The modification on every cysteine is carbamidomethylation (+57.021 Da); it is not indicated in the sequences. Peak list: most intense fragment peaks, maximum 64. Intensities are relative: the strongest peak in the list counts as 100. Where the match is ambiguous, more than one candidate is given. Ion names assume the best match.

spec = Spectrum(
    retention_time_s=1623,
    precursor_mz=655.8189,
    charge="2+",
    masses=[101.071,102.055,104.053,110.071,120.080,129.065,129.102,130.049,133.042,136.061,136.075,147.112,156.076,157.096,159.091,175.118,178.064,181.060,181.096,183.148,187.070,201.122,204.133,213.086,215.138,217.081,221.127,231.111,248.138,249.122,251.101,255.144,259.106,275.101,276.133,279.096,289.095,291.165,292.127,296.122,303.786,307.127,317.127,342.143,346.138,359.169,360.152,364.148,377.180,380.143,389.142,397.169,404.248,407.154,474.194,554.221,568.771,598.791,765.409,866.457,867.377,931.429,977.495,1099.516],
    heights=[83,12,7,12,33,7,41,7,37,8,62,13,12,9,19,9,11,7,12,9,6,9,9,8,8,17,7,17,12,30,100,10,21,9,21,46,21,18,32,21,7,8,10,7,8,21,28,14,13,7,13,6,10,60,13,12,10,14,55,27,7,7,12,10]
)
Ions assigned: 101.071 -> imm(Q), 129.102 -> a2, 133.042 -> imm(C(cam)), 136.075 -> imm(Y), 147.112 -> y1, 157.096 -> b2, 204.133 -> y2, 291.165 -> y3, 317.127 -> b3, 404.248 -> y4, 568.771 -> y10-H2O++, 765.409 -> y7, 866.457 -> y8, 977.495 -> y9-NH3
Best hit: GVCQTPTYLSGK (prob. 99%)
Modifications: only the fixed ones; Calculated monoisotopic mass: 1309.6336 Da; Bonds covered: 8 of 11; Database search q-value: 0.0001; Source protein: Betaine--homocysteine S-methyltransferase 1-like (LOC116294619, A0A6P8HSE7); Measured neutral mass: 1309.623 Da; Specificity: one end was not made by the enzyme; Residues the ladder does not order: G1-V2, P6-Y8

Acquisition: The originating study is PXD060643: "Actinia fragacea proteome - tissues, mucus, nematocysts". The biological material was derived from Actinia fragacea. Recorded for this sample: extract: SDT buffer protein extract, trypsin digest. Digestion was done with trypsin. MS instrument: Q Exactive HF | fragmentation: HCD.